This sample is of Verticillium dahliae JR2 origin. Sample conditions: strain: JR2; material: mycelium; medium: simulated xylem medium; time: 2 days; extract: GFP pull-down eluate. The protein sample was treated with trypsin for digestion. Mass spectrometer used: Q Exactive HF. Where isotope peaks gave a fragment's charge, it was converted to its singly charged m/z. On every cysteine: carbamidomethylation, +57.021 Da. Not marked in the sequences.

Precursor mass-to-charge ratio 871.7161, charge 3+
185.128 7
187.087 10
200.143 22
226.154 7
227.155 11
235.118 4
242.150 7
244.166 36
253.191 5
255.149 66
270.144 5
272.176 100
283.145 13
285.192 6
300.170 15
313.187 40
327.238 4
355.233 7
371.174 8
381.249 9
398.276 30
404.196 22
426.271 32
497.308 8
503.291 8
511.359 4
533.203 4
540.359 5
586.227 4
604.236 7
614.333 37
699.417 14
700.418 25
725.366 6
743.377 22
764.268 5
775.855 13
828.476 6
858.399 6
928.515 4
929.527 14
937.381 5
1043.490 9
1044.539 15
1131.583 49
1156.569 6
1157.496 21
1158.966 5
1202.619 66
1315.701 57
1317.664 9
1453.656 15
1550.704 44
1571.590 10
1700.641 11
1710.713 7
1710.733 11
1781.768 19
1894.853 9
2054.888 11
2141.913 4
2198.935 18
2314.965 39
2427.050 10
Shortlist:
  WLN[Deamidated]GSCLACPHCLNADEPLCPK [95%]
Modified residues: deamidation on N3
Chemical formula: C110H169N31O35S4
Theoretical neutral mass: 2612.1280 Da
Error: -0.6 ppm
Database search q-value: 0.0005
Protein match: alcohol dehydrogenase (BJF96_g4110, A0A2J8CIU0)
Marked peaks: y_2-H2O+ (226.154), y_2+ (244.166), a_2+ (272.176), b_2+ (300.170), int PLC (371.174), y_3+ (404.196), y_5+ (614.333), y_6-H2O+ (725.366), y_6+ (743.377), y_13++ (775.855), y_7+ (858.399), y_9+ (1043.490), y_10+ (1156.569), y_20++ (1157.496), y_12+ (1453.656), y_13+ (1550.704), y_14+ (1710.733), y_15+ (1781.768), y_16+ (1894.853), y_17+ (2054.888), y_18+ (2141.913), y_19+ (2198.935), y_21+ (2427.050)